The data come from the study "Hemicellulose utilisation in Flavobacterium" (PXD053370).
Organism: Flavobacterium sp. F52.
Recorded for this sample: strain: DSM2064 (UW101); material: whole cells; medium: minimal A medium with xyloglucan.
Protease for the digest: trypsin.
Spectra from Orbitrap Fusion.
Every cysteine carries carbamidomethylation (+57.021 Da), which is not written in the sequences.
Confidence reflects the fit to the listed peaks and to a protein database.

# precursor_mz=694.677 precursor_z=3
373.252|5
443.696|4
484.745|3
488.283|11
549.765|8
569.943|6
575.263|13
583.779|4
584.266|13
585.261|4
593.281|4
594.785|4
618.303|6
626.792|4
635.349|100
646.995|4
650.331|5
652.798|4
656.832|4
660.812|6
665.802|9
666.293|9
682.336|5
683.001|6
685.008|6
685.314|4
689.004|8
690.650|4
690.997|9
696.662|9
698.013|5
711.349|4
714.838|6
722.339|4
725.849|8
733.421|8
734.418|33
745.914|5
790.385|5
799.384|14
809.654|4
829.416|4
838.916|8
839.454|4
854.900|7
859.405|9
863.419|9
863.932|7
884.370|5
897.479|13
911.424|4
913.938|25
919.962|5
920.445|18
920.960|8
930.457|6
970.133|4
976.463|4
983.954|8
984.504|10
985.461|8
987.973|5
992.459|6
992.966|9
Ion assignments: 635.349 = y5; 734.418 = y6; 920.445 = y15++; 584.266 = b10-H2O++; 897.479 = y7; 488.283 = y4; 984.504 = y8; 666.293 = b11-NH3++; 665.802 = b11-H2O++; 549.765 = b9++; 838.916 = y14++; 689.004 = prec-NH3+++; 790.385 = y13++; 373.252 = y3; 884.370 = b7; 593.281 = b10++; 976.463 = y16-NH3++
Leading candidate: LEYPHDQ[Deamidated]ITSYVFDVVR
Match confidence: 95%
Modifications: deamidation on Q7; Chemical formula: C96H140N22O30; Calculated monoisotopic mass: 2081.0106 Da; Neutral mass: 2081.009 Da; Residues whose order the peaks leave open: L1-E2, H5-Q7, I8-T9, V15-R17